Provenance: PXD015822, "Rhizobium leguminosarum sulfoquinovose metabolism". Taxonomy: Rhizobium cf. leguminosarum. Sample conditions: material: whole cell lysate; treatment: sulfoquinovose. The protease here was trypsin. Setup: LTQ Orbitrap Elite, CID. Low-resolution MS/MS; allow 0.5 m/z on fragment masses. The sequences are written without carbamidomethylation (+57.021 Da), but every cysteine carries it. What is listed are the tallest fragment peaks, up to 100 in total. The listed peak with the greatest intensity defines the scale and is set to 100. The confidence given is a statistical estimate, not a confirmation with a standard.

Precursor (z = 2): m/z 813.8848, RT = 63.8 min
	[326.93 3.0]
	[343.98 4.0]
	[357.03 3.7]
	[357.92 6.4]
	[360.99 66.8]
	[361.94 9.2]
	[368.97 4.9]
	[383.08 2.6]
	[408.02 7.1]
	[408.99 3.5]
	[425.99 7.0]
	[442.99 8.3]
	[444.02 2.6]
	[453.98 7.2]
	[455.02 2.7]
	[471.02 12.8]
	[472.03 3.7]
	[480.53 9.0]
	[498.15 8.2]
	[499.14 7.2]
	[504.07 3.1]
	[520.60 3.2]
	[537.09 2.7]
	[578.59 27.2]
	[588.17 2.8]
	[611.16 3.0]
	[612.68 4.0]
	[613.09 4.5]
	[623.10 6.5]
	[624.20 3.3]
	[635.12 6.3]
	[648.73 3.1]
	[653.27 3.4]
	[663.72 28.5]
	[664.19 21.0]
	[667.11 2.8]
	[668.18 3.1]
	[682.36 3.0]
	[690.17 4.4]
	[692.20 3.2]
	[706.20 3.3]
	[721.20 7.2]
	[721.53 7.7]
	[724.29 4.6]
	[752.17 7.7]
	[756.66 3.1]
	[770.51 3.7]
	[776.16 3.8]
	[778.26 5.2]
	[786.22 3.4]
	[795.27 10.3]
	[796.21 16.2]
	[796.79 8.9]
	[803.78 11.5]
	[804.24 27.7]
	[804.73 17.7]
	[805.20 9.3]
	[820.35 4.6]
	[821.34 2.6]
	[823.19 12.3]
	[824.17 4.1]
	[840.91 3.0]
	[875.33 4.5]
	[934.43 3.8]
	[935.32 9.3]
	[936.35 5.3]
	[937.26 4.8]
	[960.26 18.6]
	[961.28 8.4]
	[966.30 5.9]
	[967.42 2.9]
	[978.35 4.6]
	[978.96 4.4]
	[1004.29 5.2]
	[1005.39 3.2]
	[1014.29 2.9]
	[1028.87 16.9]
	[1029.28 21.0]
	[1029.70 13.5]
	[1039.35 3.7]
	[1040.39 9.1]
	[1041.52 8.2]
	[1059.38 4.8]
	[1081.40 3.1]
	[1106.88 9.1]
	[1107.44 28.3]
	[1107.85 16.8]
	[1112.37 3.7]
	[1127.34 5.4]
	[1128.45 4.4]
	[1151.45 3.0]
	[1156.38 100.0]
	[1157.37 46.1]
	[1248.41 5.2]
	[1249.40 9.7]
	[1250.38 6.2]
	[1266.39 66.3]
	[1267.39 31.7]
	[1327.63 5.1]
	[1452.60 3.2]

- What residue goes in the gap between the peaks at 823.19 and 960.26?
  Here the gap is 137.07, a match for histidine (H) with its residue mass of 137.06.

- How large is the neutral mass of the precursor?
  Applying (m/z − 1.00728) × 2 yields 1625.755 Da.

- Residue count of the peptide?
  Residue count: 14.

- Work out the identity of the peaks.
  y2-NH3+ 343.98, b4+ 357.92, y2+ 360.99, y2+ isotope 361.94, a5+ 442.99, b5-NH3+ 453.98, b5-NH3+ isotope 455.02, b5+ 471.02, b5+ isotope 472.03, y7++ 480.53, y9++ 578.59, y4+ 623.10, y4+ isotope 624.20, y10++ 635.12, y11++ 663.72, b7+ 667.11, y12++ 721.20, y5+ 752.17, y13++ 756.66, b8-H2O+ 786.22, b8+ 804.24, prec-H2O++ 804.73, y6+ 823.19, y6+ isotope 824.17, b9+ 875.33, y7+ 960.26, y7+ isotope 961.28, b10+ 1004.29, b10+ isotope 1005.39, y8+ 1059.38, b11+ 1151.45, y9+ 1156.38, y9+ isotope 1157.37, b12-H2O+ 1248.41, b12-NH3+ 1249.40, b12-NH3+ isotope 1250.38, b12+ 1266.39, b12+ isotope 1267.39, b13+ 1452.60

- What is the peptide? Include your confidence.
  NADGLPVHAEFDWR 99%

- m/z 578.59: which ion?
  Ion y9++ is the peak at m/z 578.59: the last 9 residues (PVHAEFDWR), charge 2+.

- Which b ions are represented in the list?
  b4, b5, b7, b8, b9, b10, b11, b12 and b13.

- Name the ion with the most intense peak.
  The peak at m/z 1156.38 is the ion y9+, which here means the last 9 residues (PVHAEFDWR), charge 1+.

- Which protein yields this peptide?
  Galactose 1-dehydrogenase (A4A59_17940, A0A154IJ06, Rhizobium leguminosarum), residues 210 to 223 (not unique: other genes encoding it, 12).